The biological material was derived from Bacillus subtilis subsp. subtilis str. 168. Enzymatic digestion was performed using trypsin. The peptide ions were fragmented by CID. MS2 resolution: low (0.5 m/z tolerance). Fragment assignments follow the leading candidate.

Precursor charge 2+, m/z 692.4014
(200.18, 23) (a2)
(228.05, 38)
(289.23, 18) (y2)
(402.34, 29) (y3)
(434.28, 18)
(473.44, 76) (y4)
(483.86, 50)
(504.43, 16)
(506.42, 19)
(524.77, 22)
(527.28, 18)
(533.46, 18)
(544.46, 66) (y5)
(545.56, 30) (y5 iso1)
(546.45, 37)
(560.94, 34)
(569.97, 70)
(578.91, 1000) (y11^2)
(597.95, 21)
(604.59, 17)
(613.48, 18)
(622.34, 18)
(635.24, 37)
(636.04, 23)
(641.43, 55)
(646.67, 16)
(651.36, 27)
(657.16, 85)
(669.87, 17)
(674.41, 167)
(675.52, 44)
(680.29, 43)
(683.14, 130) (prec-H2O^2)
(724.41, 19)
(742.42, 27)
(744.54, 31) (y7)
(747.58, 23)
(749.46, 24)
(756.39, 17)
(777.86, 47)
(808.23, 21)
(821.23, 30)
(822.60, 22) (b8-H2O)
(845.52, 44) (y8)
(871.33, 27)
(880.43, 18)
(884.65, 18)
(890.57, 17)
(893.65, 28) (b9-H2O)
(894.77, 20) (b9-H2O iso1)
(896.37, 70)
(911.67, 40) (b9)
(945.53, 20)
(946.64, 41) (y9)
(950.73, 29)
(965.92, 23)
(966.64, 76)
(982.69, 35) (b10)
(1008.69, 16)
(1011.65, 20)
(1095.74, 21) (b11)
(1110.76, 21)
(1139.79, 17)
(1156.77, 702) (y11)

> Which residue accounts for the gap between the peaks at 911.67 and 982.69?
Measured gap 71.02 versus residue mass 71.04: a match to alanine (A).

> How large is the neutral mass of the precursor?
1382.788 Da. Working: subtract the proton mass 1.00728 from the m/z, then multiply by 2.

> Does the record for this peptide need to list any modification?
Yes. Present: carbamidomethylation on the N-terminus.

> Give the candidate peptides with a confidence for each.
#1 (+57.02)-GIPLTTSIAALNR (confidence 0.85)

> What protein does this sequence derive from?
Succinate dehydrogenase iron-sulfur subunit (sdhB, P08066), residues 225 to 237.